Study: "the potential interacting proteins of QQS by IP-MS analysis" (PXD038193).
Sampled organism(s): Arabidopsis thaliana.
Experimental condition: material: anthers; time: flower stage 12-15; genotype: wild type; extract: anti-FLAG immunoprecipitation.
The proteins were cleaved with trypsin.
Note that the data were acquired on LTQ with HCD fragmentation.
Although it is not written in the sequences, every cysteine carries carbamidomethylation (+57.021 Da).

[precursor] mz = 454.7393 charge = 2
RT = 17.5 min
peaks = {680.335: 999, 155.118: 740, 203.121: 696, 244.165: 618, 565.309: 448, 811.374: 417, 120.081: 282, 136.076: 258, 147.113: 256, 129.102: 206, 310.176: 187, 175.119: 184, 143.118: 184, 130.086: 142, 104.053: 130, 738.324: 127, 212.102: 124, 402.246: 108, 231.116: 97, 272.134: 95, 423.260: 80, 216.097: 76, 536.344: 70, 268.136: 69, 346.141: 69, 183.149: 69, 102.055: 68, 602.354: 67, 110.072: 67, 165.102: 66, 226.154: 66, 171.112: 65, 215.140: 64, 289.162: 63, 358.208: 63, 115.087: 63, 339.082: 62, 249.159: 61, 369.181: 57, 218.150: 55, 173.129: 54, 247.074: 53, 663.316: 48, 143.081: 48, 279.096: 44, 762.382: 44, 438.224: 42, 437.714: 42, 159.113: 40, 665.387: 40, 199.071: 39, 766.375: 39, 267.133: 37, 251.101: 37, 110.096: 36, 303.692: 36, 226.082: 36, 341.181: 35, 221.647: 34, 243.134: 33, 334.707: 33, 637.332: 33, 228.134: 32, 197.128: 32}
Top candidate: NEELLYK, probability 90%
Calculated monoisotopic mass: 907.4651 Da; Backbone bonds with an ion: 5 of 6; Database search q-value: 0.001; Measured neutral mass: 907.464 Da
Fragment ions: 136.08 immonium Y, 147.11 y1, 129.10 y1-H2O, 310.18 y2, 130.09 y1-NH3, 423.26 y3, 216.10 a2, 536.34 y4, 102.06 immonium E, 665.39 y5, 226.08 b2-H2O
Further peaks fit a co-eluting peptide: VMDYINR (2+, m/z 455.73): 175.12 y1, 231.12 b2, 289.16 y2, 346.14 b3, 402.25 y3, 565.31 y4, 680.34 y5, 811.37 y6